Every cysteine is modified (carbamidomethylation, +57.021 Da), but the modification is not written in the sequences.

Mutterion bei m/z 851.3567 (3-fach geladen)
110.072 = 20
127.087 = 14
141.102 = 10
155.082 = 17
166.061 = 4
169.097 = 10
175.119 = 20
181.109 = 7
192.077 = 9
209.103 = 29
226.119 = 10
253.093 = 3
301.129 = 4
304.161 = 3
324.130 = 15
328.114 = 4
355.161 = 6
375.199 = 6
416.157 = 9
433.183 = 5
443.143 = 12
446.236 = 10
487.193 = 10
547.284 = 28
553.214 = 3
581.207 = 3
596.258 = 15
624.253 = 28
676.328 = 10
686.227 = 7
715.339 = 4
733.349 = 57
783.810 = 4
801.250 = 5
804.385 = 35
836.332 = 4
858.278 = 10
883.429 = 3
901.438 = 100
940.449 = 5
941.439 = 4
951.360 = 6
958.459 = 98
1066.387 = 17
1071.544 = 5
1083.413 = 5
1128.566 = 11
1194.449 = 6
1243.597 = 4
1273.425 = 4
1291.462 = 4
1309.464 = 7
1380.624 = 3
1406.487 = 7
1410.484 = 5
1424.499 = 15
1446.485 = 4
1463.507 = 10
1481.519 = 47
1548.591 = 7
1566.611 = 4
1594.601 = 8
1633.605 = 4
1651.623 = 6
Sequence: AHDYHPDDDQDDGLGPAGETAAER
How sure: 99%
Other candidates: nothing close
Theoretical neutral mass: 2551.0484 Da
Cleavages seen: 21 of 23
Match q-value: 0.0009
Observed mass: 2551.048 Da
Order not fixed by the main ion series: A1-H2, P6-D7
Peak labels: immonium H (110.07), int GP-CO (127.09), int PA-CO (141.10), int GP (155.08), int PA (169.10), y1 (175.12), a2 (181.11), b2 (209.10), int GPA (226.12), int HD (253.09), int YH (301.13), y2 (304.16), b3 (324.13), int PDD (328.11), int PAGE (355.16), y3 (375.20), int HDY (416.16), int PDDD (443.14), y4 (446.24), b4 (487.19), y5 (547.28), int HDYH (553.21), a5 (596.26), b5 (624.25), y6 (676.33), int PDDDQD (686.23), y7-H2O (715.34), y7 (733.35), y8 (804.39), b7 (836.33), y9-H2O (883.43), y9 (901.44), y10-H2O (940.45), y10-NH3 (941.44), b8 (951.36), y10 (958.46), b9 (1066.39), y11 (1071.54), y12 (1128.57), b10 (1194.45), y13 (1243.60), b11-H2O (1291.46), b11 (1309.46), b12-H2O (1406.49), b12 (1424.50), b13-H2O (1463.51), b13 (1481.52), a14 (1566.61), b14 (1594.60), b15-H2O (1633.61), b15 (1651.62)

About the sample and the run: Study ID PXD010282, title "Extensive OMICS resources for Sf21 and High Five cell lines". The study covers Spodoptera frugiperda and Trichoplusia ni. Experimental condition: strain: Sf21; material: cells; extract: tryptic peptides, high pH reversed-phase prefractionated; method: MaxQuant Andromeda peak list, HCD FTMS. The digestion used trypsin. Fragment m/z values are singly charged equivalents where a charge could be assigned, and as recorded otherwise.